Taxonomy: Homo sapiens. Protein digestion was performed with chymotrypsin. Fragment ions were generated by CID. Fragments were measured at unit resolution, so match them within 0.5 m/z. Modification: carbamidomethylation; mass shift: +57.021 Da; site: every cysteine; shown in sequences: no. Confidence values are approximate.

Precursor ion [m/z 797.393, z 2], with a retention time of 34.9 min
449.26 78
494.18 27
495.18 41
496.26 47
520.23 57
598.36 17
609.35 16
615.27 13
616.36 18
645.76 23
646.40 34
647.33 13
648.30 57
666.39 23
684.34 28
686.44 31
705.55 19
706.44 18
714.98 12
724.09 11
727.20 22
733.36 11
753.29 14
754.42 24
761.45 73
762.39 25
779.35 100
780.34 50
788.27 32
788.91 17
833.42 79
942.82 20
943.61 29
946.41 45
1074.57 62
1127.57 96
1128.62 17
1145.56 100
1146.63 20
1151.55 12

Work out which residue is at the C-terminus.
Phenylalanine, written F.

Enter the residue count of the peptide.
Number of residues: 15.

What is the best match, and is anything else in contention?
KGQESSTDIKAPEGF (very strong)

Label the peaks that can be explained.
449.26: y4 | 520.23: y5 | 648.30: y6 | 761.45: y7 | 1151.55: y11 | 733.36: y14²⁺ | 833.42: b8 | 946.41: b9 | 1074.57: b10 | 1145.56: b11 | 686.44: b13²⁺ | 714.98: b14²⁺ | 1127.57: b11-H2O | 788.27: prec-H2O²⁺ | 762.39: y7 M+1 | 1128.62: b11-H2O M+1 | 1146.63: b11 M+1